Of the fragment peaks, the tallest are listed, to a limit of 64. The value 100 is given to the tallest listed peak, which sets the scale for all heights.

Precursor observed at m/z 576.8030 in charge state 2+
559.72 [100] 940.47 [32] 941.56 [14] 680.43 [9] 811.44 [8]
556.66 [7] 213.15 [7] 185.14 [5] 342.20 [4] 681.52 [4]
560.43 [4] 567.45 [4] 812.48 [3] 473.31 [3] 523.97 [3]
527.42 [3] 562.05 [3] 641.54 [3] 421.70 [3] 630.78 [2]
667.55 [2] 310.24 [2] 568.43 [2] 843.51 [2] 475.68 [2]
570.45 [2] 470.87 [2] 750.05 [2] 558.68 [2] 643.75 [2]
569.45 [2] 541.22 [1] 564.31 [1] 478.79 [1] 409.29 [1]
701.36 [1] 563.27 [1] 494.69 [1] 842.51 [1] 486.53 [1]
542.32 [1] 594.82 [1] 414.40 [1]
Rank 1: VIEMGDVVYK
ID confidence: firm, 99%
Chemical formula: C52H85N11O16S | Calculated monoisotopic mass: 1151.5896 Da | Explained intensity: 38% | Bonds covered: 6 of 9 | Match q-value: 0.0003 | Source protein: Phage tail protein (B2M23_11365, A0AAC9QY15) | Taxon: Eubacterium limosum
Interpreted peaks:
185.14,a2
213.15,b2
310.24,y2
342.20,b3
409.29,y3
473.31,b4
527.42,y9++
680.43,y6
681.52,y6 isotope
811.44,y7
812.48,y7 isotope
843.51,b8
940.47,y8
941.56,y8 isotope

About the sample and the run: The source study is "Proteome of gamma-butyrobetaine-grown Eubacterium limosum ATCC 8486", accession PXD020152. Derived from Eubacterium limosum. The sample: strain: ATCC 8486; genome: CP019962.1; material: cells; treatment: gamma-butyrobetaine as growth substrate; dose: 50 mM; medium: defined anaerobic low salt medium. Digestion of the proteins employed trypsin. Measurements were performed with Orbitrap Fusion as the instrument. Fragment tolerance: 0.5 m/z.